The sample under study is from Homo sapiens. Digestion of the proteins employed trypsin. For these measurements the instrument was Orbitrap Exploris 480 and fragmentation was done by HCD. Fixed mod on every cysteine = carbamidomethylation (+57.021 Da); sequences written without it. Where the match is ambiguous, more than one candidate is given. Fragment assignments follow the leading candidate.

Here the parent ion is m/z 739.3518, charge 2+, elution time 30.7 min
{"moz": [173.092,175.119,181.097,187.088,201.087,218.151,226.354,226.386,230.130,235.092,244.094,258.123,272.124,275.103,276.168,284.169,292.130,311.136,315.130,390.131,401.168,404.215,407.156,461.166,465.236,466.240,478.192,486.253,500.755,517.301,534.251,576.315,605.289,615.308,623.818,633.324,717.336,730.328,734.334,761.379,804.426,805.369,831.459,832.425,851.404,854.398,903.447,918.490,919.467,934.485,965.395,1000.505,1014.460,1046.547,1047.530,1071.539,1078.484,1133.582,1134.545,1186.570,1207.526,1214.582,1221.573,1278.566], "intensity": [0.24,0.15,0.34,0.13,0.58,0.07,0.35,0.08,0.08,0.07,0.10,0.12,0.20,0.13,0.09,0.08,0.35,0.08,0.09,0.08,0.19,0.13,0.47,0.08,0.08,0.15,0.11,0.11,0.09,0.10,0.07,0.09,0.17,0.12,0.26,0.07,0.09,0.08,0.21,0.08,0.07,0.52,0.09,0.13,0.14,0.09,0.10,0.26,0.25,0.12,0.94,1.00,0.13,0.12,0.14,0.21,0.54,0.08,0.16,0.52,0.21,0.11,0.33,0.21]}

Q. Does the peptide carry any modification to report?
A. No reportable modification.

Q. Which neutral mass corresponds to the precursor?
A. From (m/z − 1.00728) × 2 we get 1476.689 Da.

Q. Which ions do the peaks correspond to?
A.
- 284.17: y2 +HK
- 486.25: y4 +MA
- 633.32: y5 +F
- 761.38: y6 +Q
- 832.43: y7 +A
- 903.45: y8 +A
- 1000.51: y9 +P
- 500.76: y9++
- 1071.54: y10 +A
- 1186.57: y11 +D
- 292.13: b2 +YQ
- 407.16: b3 +D
- 478.19: b4 +A
- 275.10: b2-NH3
- 390.13: b3-NH3
- 461.17: b4-NH3
- 315.13: QDA internal

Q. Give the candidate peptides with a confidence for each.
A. YQDAPAAQFMAHK
Chance of being right: 99%
Apparently also in the isolation window: AEAELCAEAEETR (2+), giving y1 175.12, b2 201.09, b3 272.12, y2 276.17, b4 401.17, y4 534.25, y5 605.29, y6 734.33, y7 805.37, y8 965.40, y9 1078.48, y10 1207.53, y11 1278.57